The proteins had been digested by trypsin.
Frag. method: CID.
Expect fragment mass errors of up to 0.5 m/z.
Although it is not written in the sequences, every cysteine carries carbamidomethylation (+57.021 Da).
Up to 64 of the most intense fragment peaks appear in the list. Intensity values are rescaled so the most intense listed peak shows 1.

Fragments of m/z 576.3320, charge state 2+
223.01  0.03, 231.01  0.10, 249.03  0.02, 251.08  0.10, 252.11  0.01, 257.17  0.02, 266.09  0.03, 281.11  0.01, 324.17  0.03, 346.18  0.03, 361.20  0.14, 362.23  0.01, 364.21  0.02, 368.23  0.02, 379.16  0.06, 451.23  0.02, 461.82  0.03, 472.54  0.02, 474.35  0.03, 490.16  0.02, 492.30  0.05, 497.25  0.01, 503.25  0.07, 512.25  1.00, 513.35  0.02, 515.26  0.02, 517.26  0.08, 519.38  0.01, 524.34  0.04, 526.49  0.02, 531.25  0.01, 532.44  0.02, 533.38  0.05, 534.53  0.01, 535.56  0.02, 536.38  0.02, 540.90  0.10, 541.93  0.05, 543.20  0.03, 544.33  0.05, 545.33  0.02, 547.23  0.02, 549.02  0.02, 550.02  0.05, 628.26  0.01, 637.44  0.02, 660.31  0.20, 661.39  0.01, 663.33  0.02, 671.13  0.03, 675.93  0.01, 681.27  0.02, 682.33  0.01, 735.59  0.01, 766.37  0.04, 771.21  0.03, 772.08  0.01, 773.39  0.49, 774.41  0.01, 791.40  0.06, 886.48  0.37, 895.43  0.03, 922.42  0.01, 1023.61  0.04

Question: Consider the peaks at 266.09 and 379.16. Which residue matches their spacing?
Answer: Peak-to-peak difference 113.07; matches leucine or isoleucine (L/I), residue mass 113.08.

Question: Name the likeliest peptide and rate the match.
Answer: KHLLSPDVSR
Assignment confidence: very strong

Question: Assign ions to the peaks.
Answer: [(512.25, "y9 2+"), (773.39, "y7"), (886.48, "y8"), (660.31, "y6"), (361.20, "y3 or b3-H2O"), (791.40, "b7"), (379.16, "b3"), (492.30, "b4"), (1023.61, "y9"), (474.35, "b4-H2O"), (266.09, "b2"), (661.39, "y6 M+1")]

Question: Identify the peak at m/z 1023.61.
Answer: Ion: y9. m/z: 1023.61. Corresponds to the last 9 residues (HLLSPDVSR), charge 1+.

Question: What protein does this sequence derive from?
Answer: Voltage-dependent R-type calcium channel subunit alpha-1E (Cacna1e, Q61290, Mus musculus), residues 2050 to 2059 (not unique: other genes encoding it, 1).

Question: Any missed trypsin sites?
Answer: 1 found, after K1.